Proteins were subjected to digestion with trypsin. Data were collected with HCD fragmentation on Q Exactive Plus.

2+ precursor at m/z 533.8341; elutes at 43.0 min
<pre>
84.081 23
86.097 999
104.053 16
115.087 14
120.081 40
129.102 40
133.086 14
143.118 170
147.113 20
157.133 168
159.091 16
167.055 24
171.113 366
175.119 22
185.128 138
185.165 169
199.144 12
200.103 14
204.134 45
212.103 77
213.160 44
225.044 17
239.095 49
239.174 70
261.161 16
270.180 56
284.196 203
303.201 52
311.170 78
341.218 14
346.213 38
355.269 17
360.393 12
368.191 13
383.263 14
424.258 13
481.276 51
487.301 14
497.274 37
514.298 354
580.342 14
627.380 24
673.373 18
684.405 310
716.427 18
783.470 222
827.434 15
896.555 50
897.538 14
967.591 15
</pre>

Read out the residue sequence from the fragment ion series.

Taking the precursor at m/z 533.8341 with its charge of 2+, we get a neutral mass of 1065.654 Da.

y series, reading in from the C-terminus, initial value water plus a proton (19.018):
y1 147.113: +128.095 = K
y2 204.134: +57.021 = G
y3 303.201: +99.067 = V
y5 514.298: +211.097 = maybe N + P; order not shown
y6 627.380: +113.082 = L/I
y7 684.405: +57.025 = G
y8 783.470: +99.065 = V
y9 896.555: +113.085 = L/I
y10 967.591: +71.036 = A
From the end of the y ladder to the whole peptide (MH+): 99.07 = V

b series, reading in from the N-terminus, initial value a proton (1.007):
b2 171.113: +170.106 = maybe A + V, or G + L/I; order not shown
b3 284.196: +113.083 = L/I
b4 383.263: +99.067 = V

From these steps alone: VALVGL(211.097 Da)VGK. Leu and Ile weigh the same, so both are written L.

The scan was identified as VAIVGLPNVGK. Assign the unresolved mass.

- PN: calculated 211.096, observed 211.097
Total: 1065.655 Da calculated, 1065.654 Da from the precursor.

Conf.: 0.99
Explained peaks: y1 = 147.11 | y2 = 204.13 | y3 = 303.20 | y5 = 514.30 | y6 = 627.38 | y7 = 684.41 | y8 = 783.47 | y9 = 896.56 | y10 = 967.59 | b2 = 171.11 | b3 = 284.20 | b4 = 383.26 | y1-H2O = 129.10 | y5-NH3 = 497.27 | a2 = 143.12 | a4 = 355.27 | int(AI-CO) = 157.13 | int(AI) = 185.13 | int(IV-CO) = 185.17 | int(PN) = 212.10 | int(IV) = 213.16 | int(IVG) = 270.18 | int(PNV) = 311.17 | int(AIVG) = 341.22 | int(PNVG) = 368.19 | int(LPNV) = 424.26 | immonium K-NH3 = 84.08 | immonium L/I = 86.10